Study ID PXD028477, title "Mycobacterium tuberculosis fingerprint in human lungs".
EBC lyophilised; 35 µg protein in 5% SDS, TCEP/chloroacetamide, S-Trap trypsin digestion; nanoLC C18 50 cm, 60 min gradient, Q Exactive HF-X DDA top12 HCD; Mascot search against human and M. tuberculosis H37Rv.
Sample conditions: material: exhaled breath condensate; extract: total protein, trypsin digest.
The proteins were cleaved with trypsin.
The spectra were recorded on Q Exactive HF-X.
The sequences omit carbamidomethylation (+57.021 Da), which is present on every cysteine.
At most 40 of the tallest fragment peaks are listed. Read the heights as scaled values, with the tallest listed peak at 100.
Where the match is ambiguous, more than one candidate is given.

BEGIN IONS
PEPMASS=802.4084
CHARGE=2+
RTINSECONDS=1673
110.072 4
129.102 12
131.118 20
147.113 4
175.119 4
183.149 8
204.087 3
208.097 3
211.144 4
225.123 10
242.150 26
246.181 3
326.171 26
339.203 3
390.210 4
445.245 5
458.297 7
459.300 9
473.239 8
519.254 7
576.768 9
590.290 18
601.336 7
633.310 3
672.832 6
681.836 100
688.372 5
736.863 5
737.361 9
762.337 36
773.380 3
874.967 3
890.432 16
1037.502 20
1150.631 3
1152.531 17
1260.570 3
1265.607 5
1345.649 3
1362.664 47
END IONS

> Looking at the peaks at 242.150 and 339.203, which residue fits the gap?
The spacing of 97.053 matches proline (P), whose residue mass is 97.053.

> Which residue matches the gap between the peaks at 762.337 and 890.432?
The observed gap, 128.095, agrees with the residue mass of lysine (K), 128.095.

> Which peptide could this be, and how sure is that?
LQPLDFKGN(deam)AEQSR 98%

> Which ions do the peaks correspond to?
681.836: y12^2
1362.664: y12
762.337: y7
242.150: b2
326.171: int. PLD
1037.502: y9
590.290: y5
1152.531: y10
890.432: y8
225.123: b2-NH3
576.768: y10^2
473.239: int. PLDF
183.149: int. PL-CO
519.254: y4
601.336: int. PLDFK
672.832: y12-H2O^2
1265.607: y11
736.863: y13-H2O^2
390.210: y3
211.144: int. PL
175.119: y1
633.310: y11^2
339.203: b3
1345.649: y12-NH3

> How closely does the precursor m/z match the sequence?
From the calculated m/z, 802.4074, an error of +1.3 ppm follows.

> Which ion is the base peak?
m/z: 681.836 | Ion: y12^2 | Description: the last 12 residues (PLDFKGNAEQSR), charge 2+

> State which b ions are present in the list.
b2 and b3.